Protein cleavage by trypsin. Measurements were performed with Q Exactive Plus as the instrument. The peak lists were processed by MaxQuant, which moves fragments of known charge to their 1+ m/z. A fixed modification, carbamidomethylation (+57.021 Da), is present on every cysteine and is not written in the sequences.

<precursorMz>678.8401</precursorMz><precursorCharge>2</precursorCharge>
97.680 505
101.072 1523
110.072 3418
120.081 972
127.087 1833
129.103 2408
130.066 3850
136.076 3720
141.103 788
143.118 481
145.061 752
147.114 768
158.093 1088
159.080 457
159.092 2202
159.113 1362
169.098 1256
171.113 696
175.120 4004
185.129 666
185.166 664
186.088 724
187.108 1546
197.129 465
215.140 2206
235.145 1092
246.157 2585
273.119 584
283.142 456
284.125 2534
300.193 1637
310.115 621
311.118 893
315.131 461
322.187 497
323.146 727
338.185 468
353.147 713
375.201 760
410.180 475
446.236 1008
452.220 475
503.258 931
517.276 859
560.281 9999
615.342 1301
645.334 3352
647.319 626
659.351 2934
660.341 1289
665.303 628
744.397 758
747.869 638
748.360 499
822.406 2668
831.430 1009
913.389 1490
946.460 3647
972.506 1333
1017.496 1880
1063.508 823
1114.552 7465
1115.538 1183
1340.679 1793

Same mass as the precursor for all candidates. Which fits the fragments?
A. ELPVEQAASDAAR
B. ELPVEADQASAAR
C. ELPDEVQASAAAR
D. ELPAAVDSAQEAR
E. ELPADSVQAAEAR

Which one? E, ELPADSVQAAEAR. b and y ions that find a matching peak: 4 for A, 4 for B, 4 for C, 7 for D and 11 for E.

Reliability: 99%
Annotation: 175.120 y1 | 246.157 y2 | 375.201 y3 | 446.236 y4 | 517.276 y5 | 645.334 y6 | 744.397 y7 | 831.430 y8 | 946.460 y9 | 1017.496 y10 | 1114.552 y11 | 158.093 y1-NH3 | 822.406 b8-H2O | 215.140 a2 | 284.125 PAD internal | 101.072 Q immonium